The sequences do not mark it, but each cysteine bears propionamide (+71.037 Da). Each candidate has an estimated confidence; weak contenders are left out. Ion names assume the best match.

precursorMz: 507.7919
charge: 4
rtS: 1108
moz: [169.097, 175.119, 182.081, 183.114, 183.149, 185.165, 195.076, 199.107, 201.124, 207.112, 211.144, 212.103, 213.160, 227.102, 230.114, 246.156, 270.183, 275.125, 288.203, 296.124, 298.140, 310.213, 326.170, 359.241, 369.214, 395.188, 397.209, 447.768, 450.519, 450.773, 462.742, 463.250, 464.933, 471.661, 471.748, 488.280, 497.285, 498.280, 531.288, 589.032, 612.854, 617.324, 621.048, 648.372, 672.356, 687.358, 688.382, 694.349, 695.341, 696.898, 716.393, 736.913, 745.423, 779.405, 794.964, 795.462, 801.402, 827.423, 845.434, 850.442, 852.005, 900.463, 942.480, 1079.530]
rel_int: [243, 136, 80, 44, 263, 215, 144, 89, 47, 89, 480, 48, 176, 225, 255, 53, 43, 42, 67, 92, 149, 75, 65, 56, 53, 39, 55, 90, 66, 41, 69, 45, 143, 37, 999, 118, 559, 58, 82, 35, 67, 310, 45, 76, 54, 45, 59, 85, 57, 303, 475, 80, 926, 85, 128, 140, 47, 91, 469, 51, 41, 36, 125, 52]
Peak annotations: 175.119 = y1 +R, 447.768 = y7++, 612.854 = y10++ +AMK, 648.372 = y11++ +A, 696.898 = y12++ +P, 464.933 = y12+++, 745.423 = y13++ +P, 497.285 = y13+++, 794.964 = y14++ +V, 450.519 = y16++++ +PL, 230.114 = b2 +TQ, 688.382 = y12-NH3++, 736.913 = y13-NH3++, 212.103 = b2-H2O, 716.393 = b7-NH3, 310.213 = int(PLV), 450.773 = y16++++ M+1, 795.462 = y14++ M+1
Match: TQPLVPPAAMKPQRPLQR, probability 0.90
Chemical formula: C90H154N28O23S
Theoretical neutral mass: 2027.1462 Da
Bond coverage: 8 of 17
Taxon: Mus musculus
Observed mass: 2027.138 Da
Further peaks fit a co-eluting peptide: APEVEELAR, 2+, precursor 507.27. Ions: 169.097 = b2, 246.156 = y2, 298.140 = b3, 359.241 = y3, 397.209 = b4, 488.280 = y4, 617.324 = y5, 845.434 = y7

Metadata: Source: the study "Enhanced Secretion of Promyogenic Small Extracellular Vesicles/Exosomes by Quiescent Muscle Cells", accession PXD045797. This one is from Mus musculus. Sample conditions: strain: C2C12A2 myoblast subclone; material: small extracellular vesicles (exosomes) from culture supernatant; extract: ultracentrifugation exosome pellet, SDS-PAGE in-gel trypsin digest. Protein digestion was performed with trypsin. The fragmentation method was HCD, and the measurements were made on Orbitrap Exploris 240.